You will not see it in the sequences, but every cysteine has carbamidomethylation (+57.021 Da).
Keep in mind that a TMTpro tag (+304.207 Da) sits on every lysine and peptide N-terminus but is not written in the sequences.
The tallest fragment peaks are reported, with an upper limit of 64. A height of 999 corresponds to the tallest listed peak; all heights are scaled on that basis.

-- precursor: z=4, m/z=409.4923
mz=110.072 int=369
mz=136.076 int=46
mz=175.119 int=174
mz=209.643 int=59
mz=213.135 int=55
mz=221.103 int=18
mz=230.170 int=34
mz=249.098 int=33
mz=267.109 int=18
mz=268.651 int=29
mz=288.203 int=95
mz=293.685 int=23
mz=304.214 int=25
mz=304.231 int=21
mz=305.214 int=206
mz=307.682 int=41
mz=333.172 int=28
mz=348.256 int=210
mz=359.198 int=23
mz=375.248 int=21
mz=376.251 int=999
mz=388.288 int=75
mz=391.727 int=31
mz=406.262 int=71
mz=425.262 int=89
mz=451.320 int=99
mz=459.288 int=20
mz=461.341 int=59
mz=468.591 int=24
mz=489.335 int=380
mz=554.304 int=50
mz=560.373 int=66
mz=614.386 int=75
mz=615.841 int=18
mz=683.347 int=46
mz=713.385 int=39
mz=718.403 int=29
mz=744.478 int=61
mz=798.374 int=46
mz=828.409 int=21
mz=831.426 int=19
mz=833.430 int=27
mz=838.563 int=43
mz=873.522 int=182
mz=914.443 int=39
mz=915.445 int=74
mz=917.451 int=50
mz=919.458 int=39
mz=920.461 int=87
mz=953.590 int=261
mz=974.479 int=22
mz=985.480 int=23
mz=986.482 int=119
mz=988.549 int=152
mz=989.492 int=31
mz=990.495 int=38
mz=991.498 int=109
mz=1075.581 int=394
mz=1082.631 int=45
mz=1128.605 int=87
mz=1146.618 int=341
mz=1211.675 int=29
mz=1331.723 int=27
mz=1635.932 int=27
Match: AIASDEHKR
ID confidence: 0.99
Mass error: +0.2 ppm; Protein: Serine/threonine-protein phosphatase (LOC103054252, A0A9F2W8Y8); Taxon: Python bivittatus; Precursor neutral mass: 1633.940 Da; Residues the ladder does not order: none
Peak assignments:
m/z 110.072: imm(H)
m/z 175.119: y1
m/z 249.098: int. EH-H2O
m/z 267.109: int. EH
m/z 304.214: y2++
m/z 305.214: whole tag
m/z 348.256: a1
m/z 359.198: y6+++
m/z 376.251: b1
m/z 461.341: a2
m/z 489.335: b2
m/z 560.373: b3
m/z 744.478: y3
m/z 873.522: y4
m/z 988.549: y5
m/z 1075.581: y6
m/z 1128.605: y7-H2O
m/z 1146.618: y7

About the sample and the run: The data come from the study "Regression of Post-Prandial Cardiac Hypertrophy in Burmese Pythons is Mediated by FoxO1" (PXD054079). Source species: Python bivittatus. The sample: material: heart ventricle tissue; mixed: pooled feeding timepoints (TMT multiplex). The digestion used trypsin. Acquisition was done on Q Exactive HF-X. Fragments with a clear isotope pattern were recalculated as singly charged ions.